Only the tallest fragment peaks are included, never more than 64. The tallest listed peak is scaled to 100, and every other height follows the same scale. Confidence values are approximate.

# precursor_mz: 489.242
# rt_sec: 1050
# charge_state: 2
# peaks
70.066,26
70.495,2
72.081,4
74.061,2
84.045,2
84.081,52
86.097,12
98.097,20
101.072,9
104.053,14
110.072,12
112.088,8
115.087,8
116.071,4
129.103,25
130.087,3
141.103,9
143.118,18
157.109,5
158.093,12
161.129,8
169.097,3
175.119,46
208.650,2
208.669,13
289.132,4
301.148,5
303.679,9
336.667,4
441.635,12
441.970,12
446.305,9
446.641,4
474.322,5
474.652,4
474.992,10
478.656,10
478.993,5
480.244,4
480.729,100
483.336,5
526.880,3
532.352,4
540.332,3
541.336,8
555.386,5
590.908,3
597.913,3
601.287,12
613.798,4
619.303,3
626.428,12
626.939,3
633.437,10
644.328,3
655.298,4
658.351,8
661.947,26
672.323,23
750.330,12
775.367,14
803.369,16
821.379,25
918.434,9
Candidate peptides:
1. RAMQNAMR, probability 0.99
Modified residues: none
Calculated monoisotopic mass: 976.4695 Da
Matched intensity: 44%
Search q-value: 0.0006
Observed mass: 976.469 Da
Order not fixed by the main ion series: Q4-N5
Peak labels:
- 175.119: y1+
- 619.303: y5+
- 750.330: y6+
- 821.379: y7+
- 601.287: b5+
- 301.148: b5++
- 672.323: b6+
- 336.667: b6++
- 803.369: b7+
- 157.109: y1-H2O+
- 158.093: y1-NH3+
- 289.132: y2-NH3+
- 655.298: b6-NH3+
- 644.328: a6+
- 775.367: a7+
- 480.244: prec-H2O++
- 480.729: prec-NH3++
- 84.045: imm. Q-NH3
- 101.072: imm. Q
- 104.053: imm. M
- 112.088: imm. R-NH3

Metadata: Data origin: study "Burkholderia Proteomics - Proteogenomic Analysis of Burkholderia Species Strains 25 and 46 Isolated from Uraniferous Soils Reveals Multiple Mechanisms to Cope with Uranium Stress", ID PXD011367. Species of origin: Burkholderia sp. H5.7(2011). The sample: strain: SRS-46; genome: SAMN08567954; material: cells; treatment: untreated (no uranium); dose: 0 µM uranium; time: 1 day; medium: 4 M medium with 0.04% yeast extract. The protease used was trypsin. Instrument: Q Exactive.